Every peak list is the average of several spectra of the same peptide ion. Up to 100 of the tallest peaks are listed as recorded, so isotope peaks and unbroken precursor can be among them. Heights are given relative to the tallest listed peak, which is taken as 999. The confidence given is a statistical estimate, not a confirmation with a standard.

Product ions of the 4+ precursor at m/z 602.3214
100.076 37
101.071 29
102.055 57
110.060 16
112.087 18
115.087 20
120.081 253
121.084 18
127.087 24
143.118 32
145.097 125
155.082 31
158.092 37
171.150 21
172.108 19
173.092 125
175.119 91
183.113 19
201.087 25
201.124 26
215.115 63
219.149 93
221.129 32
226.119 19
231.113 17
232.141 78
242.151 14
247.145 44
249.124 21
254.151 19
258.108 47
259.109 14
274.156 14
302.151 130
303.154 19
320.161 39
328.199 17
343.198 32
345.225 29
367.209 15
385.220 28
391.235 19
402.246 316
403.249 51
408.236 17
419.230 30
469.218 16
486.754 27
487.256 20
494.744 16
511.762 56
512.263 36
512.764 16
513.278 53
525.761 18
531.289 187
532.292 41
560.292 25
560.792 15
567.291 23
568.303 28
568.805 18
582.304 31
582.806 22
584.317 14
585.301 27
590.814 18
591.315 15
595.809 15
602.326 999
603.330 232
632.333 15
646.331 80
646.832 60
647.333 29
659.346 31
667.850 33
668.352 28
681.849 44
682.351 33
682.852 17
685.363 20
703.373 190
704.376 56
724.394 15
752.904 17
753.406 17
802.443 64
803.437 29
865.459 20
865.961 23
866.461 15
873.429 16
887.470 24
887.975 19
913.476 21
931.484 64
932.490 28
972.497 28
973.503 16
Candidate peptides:
  ATFVVDPQGIIQAIEVTAEGIGR, carrying a sodium ion in place of a proton (+21.982 Da) at an undetermined site	very high
Identified fragments: imm. Q = 101.07 | imm. E = 102.06 | imm. R-NH3 = 112.09 | imm. F = 120.08 | imm. F isotope = 121.08 | a2 = 145.10 | b2-H2O = 155.08 | y1-NH3 = 158.09 | b2 = 173.09 | y1 = 175.12 | internal-VT-H2O = 183.11 | internal-AE = 201.09 | internal-VT = 201.12 | y2-NH3 = 215.12 | internal-FV-CO = 219.15 | internal-TF-CO = 221.13 | internal-PQ = 226.12 | internal-TF-H2O = 231.11 | y2 = 232.14 | internal-IQ = 242.15 | internal-FV = 247.15 | internal-TF = 249.12 | internal-AEG = 258.11 | internal-AEG isotope = 259.11 | b3-H2O = 302.15 | b3-H2O isotope = 303.15 | b3 = 320.16 | y3-NH3 = 328.20 | y3 = 345.23 | y4-NH3 = 385.22 | a4 = 391.24 | y4 = 402.25 | y4 isotope = 403.25 | b4 = 419.23 | y5-H2O = 513.28 | y5 = 531.29 | y5 isotope = 532.29 | y6-H2O = 584.32 | y6-NH3 = 585.30 | p 4+ = 602.33 | y7-H2O = 685.36 | y7 = 703.37 | y7 isotope = 704.38 | y8 = 802.44 | y8 isotope = 803.44 | y9-H2O = 913.48 | y9 = 931.48 | y9 isotope = 932.49

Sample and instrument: The sample comes from Escherichia coli. Method used for fragmentation: HCD.